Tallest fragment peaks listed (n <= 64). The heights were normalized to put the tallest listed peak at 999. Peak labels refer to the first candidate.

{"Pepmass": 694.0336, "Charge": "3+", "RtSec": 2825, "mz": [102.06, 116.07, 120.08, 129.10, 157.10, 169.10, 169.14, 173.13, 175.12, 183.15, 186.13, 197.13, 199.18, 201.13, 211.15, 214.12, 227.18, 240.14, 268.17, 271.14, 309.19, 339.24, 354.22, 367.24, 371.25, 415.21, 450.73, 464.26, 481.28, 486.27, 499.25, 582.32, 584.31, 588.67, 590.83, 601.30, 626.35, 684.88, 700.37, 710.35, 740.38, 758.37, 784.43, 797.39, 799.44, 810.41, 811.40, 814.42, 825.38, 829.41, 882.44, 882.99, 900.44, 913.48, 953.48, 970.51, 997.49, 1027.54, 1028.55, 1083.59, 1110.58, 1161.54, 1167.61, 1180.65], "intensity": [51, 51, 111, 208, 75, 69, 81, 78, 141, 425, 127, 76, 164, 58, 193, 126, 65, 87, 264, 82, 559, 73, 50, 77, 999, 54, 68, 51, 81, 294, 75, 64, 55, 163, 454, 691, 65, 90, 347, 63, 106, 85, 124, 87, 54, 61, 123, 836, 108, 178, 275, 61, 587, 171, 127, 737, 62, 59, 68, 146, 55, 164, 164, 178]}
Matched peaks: 175.12 is y1, 371.25 is y3, 186.13 is y3++, 486.27 is y4, 601.30 is y5, 700.37 is y6, 814.42 is y7, 913.48 is y8, 970.51 is y9, 1083.59 is y10, 1180.65 is y11, 590.83 is y11++, 626.35 is y12++, 758.37 is b6, 829.41 is b7, 415.21 is b7++, 900.44 is b8, 450.73 is b8++, 499.25 is b9++, 1110.58 is b10, 1167.61 is b11, 584.31 is b11++, 953.48 is b18++, 354.22 is y3-NH3, 797.39 is y7-NH3, 582.32 is y11-NH3++, 240.14 is b2-H2O, 811.40 is b7-H2O, 882.44 is b8-H2O, 102.06 is a1, 129.10 is internal-GV-CO, 157.10 is internal-GV, 169.10 is internal-AP, 169.14 is internal-PV-CO, 183.15 is internal-PI-CO, 197.13 is internal-PV, 211.15 is internal-PI, 214.12 is internal-VN, 268.17 is internal-PIG, 271.14 is internal-GVN, 367.24 is internal-PIGV, 481.28 is internal-PIGVN
Likeliest peptide: EKEEELAAPIGVNVDDPVR [99%]
PTMs: none
Chemical formula: C89H146N24O33
Monoisotopic mass: 2079.0484 Da
Mass error: +14.7 ppm
Matched intensity: 79%
Cleavages seen: 12 of 18
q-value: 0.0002

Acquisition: Experimental condition: material: bacterial cells; medium: meat simulation medium; time: exponential growth phase. The digestion used trypsin. The instrument in this experiment was Q Exactive HF-X; ions were fragmented by HCD.